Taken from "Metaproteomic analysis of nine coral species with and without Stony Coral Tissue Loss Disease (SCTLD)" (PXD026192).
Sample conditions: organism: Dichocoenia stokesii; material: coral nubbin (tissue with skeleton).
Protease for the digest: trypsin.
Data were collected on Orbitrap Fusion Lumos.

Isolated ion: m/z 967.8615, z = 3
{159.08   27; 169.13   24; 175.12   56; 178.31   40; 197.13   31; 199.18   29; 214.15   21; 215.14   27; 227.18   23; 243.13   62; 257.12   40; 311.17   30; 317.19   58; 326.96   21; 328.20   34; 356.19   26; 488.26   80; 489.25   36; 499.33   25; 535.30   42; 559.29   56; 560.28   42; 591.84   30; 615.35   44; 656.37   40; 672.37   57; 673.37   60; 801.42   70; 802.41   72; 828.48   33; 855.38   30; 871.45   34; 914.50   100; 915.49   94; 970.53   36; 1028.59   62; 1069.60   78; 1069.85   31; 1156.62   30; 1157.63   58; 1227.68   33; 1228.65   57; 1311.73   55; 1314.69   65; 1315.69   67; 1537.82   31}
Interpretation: no reliable match
Measured neutral mass: 2900.563 Da